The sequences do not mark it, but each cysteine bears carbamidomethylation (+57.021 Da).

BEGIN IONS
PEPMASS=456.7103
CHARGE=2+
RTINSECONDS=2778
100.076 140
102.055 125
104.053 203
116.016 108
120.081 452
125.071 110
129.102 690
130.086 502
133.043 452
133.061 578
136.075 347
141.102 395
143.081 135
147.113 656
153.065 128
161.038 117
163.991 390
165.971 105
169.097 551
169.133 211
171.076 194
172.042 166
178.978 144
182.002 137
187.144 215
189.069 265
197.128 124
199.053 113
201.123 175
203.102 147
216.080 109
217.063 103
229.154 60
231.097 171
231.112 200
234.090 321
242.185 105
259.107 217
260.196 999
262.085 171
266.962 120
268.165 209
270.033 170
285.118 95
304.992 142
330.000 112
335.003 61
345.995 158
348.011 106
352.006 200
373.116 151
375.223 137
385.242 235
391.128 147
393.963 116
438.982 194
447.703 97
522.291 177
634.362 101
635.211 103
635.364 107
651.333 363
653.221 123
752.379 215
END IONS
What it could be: {"CTEFDLK": 0.99}
Modified residues: only the fixed ones
Calculated mass: 911.4059 Da
Precursor error: +0.2 ppm
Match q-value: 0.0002
Protein match: Bm7560 (Bm7560, A0A0K0JSW5)
Organism: Brugia malayi
Precursor neutral mass: 911.406 Da
Order taken from the database: none
Matched peaks:
102.055 → Imm-E
120.081 → Imm-F
129.102 → y1-H2O
130.086 → y1-NH3
133.043 → a1
147.113 → y1
234.090 → a2
242.185 → y2-H2O
260.196 → y2
262.085 → b2
373.116 → b3-H2O
375.223 → y3
391.128 → b3
447.703 → precursor-H2O(2+)
522.291 → y4
635.211 → b5-H2O
651.333 → y5
653.221 → b5
752.379 → y6

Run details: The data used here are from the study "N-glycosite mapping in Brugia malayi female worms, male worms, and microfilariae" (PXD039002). The sample was prepared from Brugia malayi. Enzymatic digestion was performed using trypsin. The instrument was Q Exactive, and the fragmentation method was HCD.